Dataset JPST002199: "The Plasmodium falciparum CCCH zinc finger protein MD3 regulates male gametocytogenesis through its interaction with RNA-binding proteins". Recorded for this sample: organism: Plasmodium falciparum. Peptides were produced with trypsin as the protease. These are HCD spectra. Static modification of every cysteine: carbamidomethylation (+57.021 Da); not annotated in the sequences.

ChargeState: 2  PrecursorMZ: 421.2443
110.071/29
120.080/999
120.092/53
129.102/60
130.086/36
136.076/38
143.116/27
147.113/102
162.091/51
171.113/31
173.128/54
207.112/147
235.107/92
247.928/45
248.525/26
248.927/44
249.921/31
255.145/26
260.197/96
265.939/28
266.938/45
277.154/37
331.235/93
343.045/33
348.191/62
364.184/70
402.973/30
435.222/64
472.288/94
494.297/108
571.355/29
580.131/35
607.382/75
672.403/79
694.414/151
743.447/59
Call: FSIYALK, 0.99
Mods: none
Molecular formula: C42H64N8O10
Precursor error: -0.6 ppm
Intensity explained: 72%
Bond coverage: 6 of 6
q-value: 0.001
Residues the ladder does not order: none
Marked peaks:
ion	m/z
imm(F)	120.080
y1-H2O	129.102
y1-NH3	130.086
imm(Y)	136.076
y1	147.113
a2	207.112
b2	235.107
y2	260.197
IY internal	277.154
y3	331.235
b3	348.191
SIY internal	364.184
SIYA internal	435.222
y4	494.297
y5	607.382
y6	694.414